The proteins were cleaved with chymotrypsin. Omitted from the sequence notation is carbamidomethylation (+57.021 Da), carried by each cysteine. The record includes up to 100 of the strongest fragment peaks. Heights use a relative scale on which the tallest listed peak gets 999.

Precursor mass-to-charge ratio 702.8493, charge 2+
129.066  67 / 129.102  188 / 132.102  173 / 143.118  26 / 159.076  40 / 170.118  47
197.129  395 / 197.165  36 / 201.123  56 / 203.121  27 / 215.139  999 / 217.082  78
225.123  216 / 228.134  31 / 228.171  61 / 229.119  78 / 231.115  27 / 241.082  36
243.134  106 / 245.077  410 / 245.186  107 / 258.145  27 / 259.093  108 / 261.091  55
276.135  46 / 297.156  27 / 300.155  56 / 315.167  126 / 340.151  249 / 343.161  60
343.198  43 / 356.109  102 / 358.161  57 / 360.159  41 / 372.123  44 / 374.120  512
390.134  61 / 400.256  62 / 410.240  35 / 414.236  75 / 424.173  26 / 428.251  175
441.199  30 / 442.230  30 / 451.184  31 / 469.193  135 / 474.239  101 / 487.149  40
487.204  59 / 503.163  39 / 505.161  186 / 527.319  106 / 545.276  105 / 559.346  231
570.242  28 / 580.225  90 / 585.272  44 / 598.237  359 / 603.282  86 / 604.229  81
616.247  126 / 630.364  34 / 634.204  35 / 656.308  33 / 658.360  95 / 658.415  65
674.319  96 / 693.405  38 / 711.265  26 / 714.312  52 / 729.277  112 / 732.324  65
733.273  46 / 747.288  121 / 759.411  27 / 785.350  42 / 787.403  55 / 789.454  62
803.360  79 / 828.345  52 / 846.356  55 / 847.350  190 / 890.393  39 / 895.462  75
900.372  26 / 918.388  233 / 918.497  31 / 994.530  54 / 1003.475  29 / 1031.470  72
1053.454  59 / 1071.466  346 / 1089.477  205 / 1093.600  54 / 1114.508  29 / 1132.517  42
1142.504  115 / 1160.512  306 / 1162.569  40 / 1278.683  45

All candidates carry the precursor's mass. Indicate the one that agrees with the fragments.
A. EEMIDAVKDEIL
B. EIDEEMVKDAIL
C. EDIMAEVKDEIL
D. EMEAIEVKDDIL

Which one? B, EIDEEMVKDAIL.

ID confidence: 99%
Annotated peaks: 215.139 = a(2), 374.120 = int. DEE, 245.077 = int. DE, 598.237 = b(5)-H2O, 1071.466 = b(9)-H2O, 1160.512 = b(10), 340.151 = b(3)-H2O, 559.346 = y(5), 225.123 = b(2)-H2O, 1089.477 = b(9), 505.161 = int. DEEM, 428.251 = int. KDAI, 132.102 = y(1), 469.193 = b(4)-H2O, 315.167 = int. KDA, 616.247 = b(5), 747.288 = b(6), 1142.504 = b(10)-H2O, 729.277 = b(6)-H2O, 259.093 = int. EE, 245.186 = y(2), 243.134 = b(2), 356.109 = int. DEE-H2O, 474.239 = int. MVKD, 229.119 = int. ID, 217.082 = int. DE-CO, 414.236 = int. VKDA, 658.415 = y(6), 789.454 = y(7), 390.134 = int. EEM, 228.171 = int. VK, 487.204 = b(4), 358.161 = b(3), 300.155 = int. DAI, 201.123 = int. ID-CO, 261.091 = int. EM, 846.356 = b(7), 828.345 = b(7)-H2O, 372.123 = int. EEM-H2O, 343.198 = int. VKD, 1132.517 = a(10), 360.159 = int. EMV, 1162.569 = y(10), 241.082 = int. EE-H2O, 918.497 = y(8), 203.121 = int. MV-CO, 231.115 = int. MV